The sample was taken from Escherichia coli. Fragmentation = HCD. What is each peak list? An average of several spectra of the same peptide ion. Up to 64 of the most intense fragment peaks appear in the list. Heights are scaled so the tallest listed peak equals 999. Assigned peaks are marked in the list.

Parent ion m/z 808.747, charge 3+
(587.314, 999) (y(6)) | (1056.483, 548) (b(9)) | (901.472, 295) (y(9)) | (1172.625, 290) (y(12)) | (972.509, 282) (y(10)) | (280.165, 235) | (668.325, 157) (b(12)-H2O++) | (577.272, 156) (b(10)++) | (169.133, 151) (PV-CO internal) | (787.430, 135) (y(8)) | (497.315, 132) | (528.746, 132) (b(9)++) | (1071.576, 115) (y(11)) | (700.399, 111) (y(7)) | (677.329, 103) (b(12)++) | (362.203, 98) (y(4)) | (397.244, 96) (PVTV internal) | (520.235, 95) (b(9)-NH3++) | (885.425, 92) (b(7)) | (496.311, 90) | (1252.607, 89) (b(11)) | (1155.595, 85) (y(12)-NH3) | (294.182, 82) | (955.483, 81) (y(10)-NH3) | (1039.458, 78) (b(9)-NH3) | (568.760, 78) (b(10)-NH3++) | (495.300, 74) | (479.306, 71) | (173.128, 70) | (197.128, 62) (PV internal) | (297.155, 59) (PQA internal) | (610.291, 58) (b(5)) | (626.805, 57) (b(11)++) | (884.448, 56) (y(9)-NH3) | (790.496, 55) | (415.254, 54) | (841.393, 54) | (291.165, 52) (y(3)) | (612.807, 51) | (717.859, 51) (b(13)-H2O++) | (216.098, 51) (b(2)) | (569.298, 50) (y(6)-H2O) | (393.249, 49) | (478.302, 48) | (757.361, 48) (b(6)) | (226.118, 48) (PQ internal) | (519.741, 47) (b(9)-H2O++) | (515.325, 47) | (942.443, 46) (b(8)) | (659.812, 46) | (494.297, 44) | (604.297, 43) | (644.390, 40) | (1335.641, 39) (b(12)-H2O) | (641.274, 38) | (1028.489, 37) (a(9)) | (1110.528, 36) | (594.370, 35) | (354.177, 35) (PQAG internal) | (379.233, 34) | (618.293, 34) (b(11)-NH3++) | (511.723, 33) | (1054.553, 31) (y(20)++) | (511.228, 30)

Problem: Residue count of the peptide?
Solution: 23 amino acid residues.

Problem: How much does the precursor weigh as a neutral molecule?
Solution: 2423.219 Da; that is (m/z − 1.00728) times 3.

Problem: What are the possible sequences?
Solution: SQTVH[Carbamidomethyl]FQGNPVTVANSIPQAGSK - 99%

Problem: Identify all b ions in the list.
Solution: b2, b5, b6, b7, b8, b9, b10, b11 and b12.